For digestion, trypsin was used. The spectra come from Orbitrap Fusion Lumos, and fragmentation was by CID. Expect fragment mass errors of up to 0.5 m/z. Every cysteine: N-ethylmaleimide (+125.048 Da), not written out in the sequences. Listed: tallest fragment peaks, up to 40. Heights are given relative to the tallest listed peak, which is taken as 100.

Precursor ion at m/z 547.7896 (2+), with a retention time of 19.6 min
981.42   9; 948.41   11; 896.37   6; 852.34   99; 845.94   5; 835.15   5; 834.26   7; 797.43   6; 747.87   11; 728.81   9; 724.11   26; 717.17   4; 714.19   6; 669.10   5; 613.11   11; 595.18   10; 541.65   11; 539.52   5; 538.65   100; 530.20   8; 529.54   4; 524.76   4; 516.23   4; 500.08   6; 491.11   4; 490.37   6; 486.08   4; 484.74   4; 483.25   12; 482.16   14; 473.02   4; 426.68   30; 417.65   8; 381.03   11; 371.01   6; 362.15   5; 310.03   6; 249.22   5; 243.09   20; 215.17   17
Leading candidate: IEQELTAYK - firm
Modifications: none
Formula: C49H79N11O17
Precursor error: -0.8 ppm
Matched intensity: 73%
Bond coverage: 8 of 8
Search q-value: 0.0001
Stretches of unproven order: none
Fragment annotation: 243.09 [b2] | 310.03 [y2] | 371.01 [b3] | 381.03 [y3] | 417.65 [y7-H2O^2+] | 426.68 [y7^2+] | 482.16 [y4] | 491.11 [y8^2+] | 500.08 [b4] | 538.65 [p-H2O^2+] | 595.18 [y5] | 613.11 [b5] | 714.19 [b6] | 724.11 [y6] | 834.26 [y7-H2O] | 852.34 [y7] | 948.41 [b8] | 981.42 [y8]